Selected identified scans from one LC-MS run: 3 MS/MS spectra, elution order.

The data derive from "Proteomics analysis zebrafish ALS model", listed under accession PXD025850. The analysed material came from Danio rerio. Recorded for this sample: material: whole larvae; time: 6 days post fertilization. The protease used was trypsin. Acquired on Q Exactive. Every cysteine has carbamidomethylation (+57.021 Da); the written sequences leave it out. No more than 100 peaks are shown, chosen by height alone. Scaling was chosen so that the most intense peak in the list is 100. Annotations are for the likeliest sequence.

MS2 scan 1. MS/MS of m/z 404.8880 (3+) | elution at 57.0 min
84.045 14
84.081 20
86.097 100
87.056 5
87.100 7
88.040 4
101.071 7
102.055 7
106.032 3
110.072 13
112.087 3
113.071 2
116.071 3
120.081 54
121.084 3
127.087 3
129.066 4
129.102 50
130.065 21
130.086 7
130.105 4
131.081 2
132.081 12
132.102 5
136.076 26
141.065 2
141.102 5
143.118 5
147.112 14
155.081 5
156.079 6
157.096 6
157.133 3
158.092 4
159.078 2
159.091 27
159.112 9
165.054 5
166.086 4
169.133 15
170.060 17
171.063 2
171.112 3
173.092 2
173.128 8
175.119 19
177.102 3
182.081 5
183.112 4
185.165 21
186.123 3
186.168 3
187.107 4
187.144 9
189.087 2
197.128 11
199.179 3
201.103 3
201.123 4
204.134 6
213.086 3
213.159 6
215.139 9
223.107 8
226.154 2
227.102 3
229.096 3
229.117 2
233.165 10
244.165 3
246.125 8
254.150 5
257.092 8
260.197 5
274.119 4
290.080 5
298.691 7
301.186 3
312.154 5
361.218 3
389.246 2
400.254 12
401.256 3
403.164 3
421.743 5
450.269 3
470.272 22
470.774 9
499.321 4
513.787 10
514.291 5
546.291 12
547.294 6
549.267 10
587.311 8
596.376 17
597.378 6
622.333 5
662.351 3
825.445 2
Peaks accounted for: 84.045 -> Imm-E-H2O | 102.055 -> Imm-E | 112.087 -> Imm-R-NH3 | 158.092 -> y1-NH3 | 159.091 -> Imm-W | 175.119 -> y1 | 246.125 -> a2 | 274.119 -> b2 | 361.218 -> y3 | 421.743 -> y7²⁺ | 470.272 -> y8²⁺ | 470.774 -> y8²⁺ isotope | 513.787 -> y9²⁺ | 514.291 -> y9²⁺ isotope | 587.311 -> y5 | 825.445 -> y7-NH3
Assignment: WSPVRPESVR, high, 90%

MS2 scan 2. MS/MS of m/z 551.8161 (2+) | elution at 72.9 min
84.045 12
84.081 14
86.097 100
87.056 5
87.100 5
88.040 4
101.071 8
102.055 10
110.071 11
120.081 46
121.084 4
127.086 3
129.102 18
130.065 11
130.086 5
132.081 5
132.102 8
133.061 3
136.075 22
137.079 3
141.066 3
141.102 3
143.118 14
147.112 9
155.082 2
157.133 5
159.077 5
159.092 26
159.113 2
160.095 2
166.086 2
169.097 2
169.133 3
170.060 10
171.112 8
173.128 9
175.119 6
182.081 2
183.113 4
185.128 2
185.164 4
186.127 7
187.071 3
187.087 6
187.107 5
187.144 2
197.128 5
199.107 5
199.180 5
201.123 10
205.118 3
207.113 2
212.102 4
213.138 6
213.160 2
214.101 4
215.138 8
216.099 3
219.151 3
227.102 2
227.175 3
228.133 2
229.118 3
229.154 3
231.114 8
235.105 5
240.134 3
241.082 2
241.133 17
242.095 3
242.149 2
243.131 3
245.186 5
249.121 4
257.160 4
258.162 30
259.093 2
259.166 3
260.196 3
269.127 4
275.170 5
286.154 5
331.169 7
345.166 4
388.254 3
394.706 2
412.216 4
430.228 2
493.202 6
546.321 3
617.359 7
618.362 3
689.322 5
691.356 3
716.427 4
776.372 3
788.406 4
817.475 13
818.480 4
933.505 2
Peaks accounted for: 84.045 -> Imm-Q-NH3 | 84.081 -> Imm-K-NH3 | 86.097 -> Imm-L/I | 87.100 -> Imm-L/I isotope | 101.071 -> Imm-Q | 129.102 -> y1-H2O | 130.086 -> y1-NH3 | 147.112 -> y1 | 159.092 -> Imm-W | 160.095 -> Imm-W isotope | 257.160 -> y2-H2O | 258.162 -> a2 | 259.166 -> a2 isotope | 275.170 -> y2 | 286.154 -> b2 | 388.254 -> y3 | 546.321 -> y5 | 617.359 -> y6 | 618.362 -> y6 isotope | 716.427 -> y7 | 817.475 -> y8 | 818.480 -> y8 isotope
Assignment: WVTVASAIQK, very high, 99%

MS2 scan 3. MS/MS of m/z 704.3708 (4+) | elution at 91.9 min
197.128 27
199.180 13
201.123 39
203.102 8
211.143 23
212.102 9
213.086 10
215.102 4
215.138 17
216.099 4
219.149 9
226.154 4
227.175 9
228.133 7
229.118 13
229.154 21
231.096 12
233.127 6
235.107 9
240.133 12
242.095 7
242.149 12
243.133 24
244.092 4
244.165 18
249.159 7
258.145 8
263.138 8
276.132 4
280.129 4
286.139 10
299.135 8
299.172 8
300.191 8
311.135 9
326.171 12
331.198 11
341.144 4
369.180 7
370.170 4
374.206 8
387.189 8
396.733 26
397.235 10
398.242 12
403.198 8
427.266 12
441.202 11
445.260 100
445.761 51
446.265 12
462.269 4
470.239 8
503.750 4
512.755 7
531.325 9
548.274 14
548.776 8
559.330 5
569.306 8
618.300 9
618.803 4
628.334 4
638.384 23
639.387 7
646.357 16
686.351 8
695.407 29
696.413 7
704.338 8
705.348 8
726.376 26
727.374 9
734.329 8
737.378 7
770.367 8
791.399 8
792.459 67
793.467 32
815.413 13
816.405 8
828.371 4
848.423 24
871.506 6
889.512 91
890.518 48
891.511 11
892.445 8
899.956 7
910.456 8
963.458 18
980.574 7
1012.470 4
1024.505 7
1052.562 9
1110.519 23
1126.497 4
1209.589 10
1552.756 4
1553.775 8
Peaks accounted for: 201.123 -> internal IS | 211.143 -> internal PL | 213.086 -> internal DP | 226.154 -> y2-H2O | 228.133 -> internal GLG | 229.118 -> internal LD | 242.149 -> b3 | 244.165 -> y2 | 299.135 -> internal PSN | 299.172 -> b4 | 326.171 -> internal LDP | 331.198 -> y3 | 370.170 -> internal PSNA | 374.206 -> internal PLY | 387.189 -> internal SALD | 396.733 -> y8²⁺ | 397.235 -> y8²⁺ isotope | 427.266 -> b5 | 445.260 -> y9²⁺ | 445.761 -> y9²⁺ isotope | 446.265 -> y9²⁺ 2nd isotope | 462.269 -> internal PGPPI | 503.750 -> b11-H2O²⁺ | 512.755 -> b11²⁺ | 548.274 -> b12²⁺ | 548.776 -> b12²⁺ isotope | 618.300 -> b14-H2O²⁺ | 618.803 -> b14-H2O²⁺ isotope | 638.384 -> y6 | 639.387 -> y6 isotope | 695.407 -> y7 | 696.413 -> y7 isotope | 726.376 -> b8 | 727.374 -> b8 isotope | 792.459 -> y8 | 793.467 -> y8 isotope | 816.405 -> b18-H2O²⁺ | 871.506 -> y9-H2O | 889.512 -> y9 | 890.518 -> y9 isotope | 892.445 -> b10-H2O | 910.456 -> b10 | 1024.505 -> b11 | 1552.756 -> b17
Assignment: AGLGKPSDPSNAASALDPLYPPGPPISPK, very high, 99%